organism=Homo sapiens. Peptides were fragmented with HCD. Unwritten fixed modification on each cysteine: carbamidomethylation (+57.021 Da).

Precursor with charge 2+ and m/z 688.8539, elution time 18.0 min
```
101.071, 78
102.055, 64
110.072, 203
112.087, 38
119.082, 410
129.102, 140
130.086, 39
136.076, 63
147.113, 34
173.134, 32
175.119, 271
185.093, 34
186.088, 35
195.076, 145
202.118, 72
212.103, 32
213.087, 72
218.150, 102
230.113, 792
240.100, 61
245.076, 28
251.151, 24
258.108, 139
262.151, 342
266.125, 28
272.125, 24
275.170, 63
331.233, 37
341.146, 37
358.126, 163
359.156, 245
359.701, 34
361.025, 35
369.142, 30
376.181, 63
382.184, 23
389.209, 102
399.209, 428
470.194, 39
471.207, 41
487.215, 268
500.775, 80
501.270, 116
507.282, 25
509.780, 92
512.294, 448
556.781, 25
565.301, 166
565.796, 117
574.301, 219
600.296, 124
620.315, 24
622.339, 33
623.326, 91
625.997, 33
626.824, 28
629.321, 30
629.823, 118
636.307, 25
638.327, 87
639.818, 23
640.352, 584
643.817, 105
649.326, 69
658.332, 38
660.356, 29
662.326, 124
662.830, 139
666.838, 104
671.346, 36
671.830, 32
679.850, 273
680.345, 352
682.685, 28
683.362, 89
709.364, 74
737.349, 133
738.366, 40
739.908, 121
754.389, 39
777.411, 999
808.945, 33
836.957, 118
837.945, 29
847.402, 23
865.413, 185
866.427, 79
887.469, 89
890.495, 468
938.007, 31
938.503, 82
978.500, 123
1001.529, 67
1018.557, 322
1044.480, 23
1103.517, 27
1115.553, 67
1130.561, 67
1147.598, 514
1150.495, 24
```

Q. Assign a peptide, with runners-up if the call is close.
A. TQEQLHQLHSR (confidence 0.99)

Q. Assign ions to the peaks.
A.
  175.119 y1+
  262.151 y2+
  399.209 y3+
  512.294 y4+
  640.352 y5+
  777.411 y6+
  389.209 y6++
  890.495 y7+
  1018.557 y8+
  509.780 y8++
  1147.598 y9+
  574.301 y9++
  638.327 y10++
  230.113 b2+
  359.156 b3+
  487.215 b4+
  600.296 b5+
  865.413 b7+
  978.500 b8+
  1115.553 b9+
  382.184 y3-NH3+
  622.339 y5-H2O+
  623.326 y5-NH3+
  1001.529 y8-NH3+
  500.775 y8-H2O++
  501.270 y8-NH3++
  1130.561 y9-NH3+
  565.301 y9-H2O++
  629.321 y10-H2O++
  629.823 y10-NH3++
  212.103 b2-H2O+
  213.087 b2-NH3+
  341.146 b3-H2O+
  847.402 b7-H2O+
  202.118 a2+
  679.850 p-H2O++
  680.345 p-NH3++
  240.100 int. QE-H2O
  251.151 int. LH
  258.108 int. QE
  266.125 int. HQ
  101.071 imm(Q)
  102.055 imm(E)
  110.072 imm(H)
  112.087 imm(R-NH3)